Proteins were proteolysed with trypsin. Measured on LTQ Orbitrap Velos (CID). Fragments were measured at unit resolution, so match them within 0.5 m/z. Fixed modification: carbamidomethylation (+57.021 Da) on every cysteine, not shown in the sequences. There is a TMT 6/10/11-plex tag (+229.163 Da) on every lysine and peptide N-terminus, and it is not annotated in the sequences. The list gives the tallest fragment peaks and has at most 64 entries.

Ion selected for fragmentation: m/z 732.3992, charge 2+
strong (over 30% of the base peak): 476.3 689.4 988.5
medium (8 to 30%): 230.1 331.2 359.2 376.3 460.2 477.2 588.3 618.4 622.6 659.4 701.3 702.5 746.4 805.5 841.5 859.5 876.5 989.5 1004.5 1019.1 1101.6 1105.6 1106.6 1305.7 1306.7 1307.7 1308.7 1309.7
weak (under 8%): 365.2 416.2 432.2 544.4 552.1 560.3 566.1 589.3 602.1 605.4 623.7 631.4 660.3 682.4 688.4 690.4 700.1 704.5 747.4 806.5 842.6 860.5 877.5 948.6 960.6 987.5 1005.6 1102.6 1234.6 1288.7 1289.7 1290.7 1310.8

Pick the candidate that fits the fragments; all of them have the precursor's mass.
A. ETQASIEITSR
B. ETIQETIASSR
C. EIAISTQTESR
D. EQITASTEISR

Chosen: A (ETQASIEITSR). Matched b and y ions per candidate: 15 for A, 6 for B, 3 for C and 8 for D.

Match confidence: confident
Fragment ions: b7+ 988.5; y4+ 476.3; y10+ 1105.6; b1+ 359.2; b3+ 588.3; b7+ M+1 989.5; y8+ 876.5; b4+ 659.4; b6+ 859.5; b5+ 746.4; y6-NH3+ 701.3; y7+ 805.5; a1+ 331.2; y10+ M+1 1106.6; b2+ 460.2; b8+ 1101.6; b6-H2O+ 841.5; y4+ M+1 477.2; y9+ 1004.5; a4+ 631.4; b4+ M+1 660.3; a2+ 432.2; b10+ 1289.7; b5+ M+1 747.4; b3+ M+1 589.3; y9-NH3+ 987.5; y5+ 605.4; b8+ M+1 1102.6; y7+ M+1 806.5; y9+ M+1 1005.6; y8+ M+1 877.5; a3+ 560.3; b6+ M+1 860.5; b10+ M+1 1290.7; a7+ 960.6